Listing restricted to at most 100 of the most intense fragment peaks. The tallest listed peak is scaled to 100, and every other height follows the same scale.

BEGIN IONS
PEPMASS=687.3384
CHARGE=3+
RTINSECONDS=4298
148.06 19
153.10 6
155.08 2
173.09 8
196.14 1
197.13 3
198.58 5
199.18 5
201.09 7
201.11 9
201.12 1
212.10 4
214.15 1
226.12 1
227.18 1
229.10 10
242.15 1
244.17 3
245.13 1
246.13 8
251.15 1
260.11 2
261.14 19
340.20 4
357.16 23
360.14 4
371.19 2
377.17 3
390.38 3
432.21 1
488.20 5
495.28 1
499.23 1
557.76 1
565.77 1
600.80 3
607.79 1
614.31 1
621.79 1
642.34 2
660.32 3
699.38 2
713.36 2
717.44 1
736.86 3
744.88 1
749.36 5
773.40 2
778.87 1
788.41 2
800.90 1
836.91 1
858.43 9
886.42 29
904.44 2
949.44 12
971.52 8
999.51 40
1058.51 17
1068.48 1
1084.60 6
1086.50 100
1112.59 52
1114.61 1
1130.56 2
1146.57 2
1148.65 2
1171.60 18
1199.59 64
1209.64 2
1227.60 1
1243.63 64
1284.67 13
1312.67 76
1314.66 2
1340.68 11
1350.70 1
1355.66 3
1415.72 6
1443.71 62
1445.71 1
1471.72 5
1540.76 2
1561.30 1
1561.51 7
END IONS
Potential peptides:
1. AEPNKDFFHIIMPMQIE | high
Mods: none; Calculated monoisotopic mass: 2058.9907 Da; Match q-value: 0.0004; Protein: Beta sliding clamp (dnaN, A0A0B7GV75); Location: 351-367; Stretches of unproven order: A1-E2, P3-F8, M14-Q15
Ion assignments:
y(1)	148.06
a(2)	173.09
internal-II-CO	199.18
b(2)	201.09
internal-MP-CO	201.11
internal-PN	212.10
internal-QI-CO	214.15
internal-II	227.18
internal-MP	229.10
internal-QI	242.15
internal-IM	245.13
internal-HI	251.15
internal-MQ	260.11
y(2)	261.14
internal-PNK	340.20
internal-PMQ	357.16
internal-MPM	360.14
y(3)-H2O	371.19
internal-FFH	432.21
internal-MPMQ	488.20
internal-HIIM	495.28
b(12)-H2O²⁺	713.36
internal-PNKDFF	749.36
b(8)	949.44
a(9)	1058.51
b(9)	1086.50
a(10)	1171.60
b(10)	1199.59
a(11)	1284.67
b(11)	1312.67
a(12)	1415.72
b(12)	1443.71
b(13)	1540.76

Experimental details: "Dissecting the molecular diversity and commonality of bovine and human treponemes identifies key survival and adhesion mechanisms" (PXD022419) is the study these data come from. Conditions of this sample: organism: Treponema phagedenis; material: cell pellet. For digestion, trypsin was used. Note that the instrument was Q Exactive.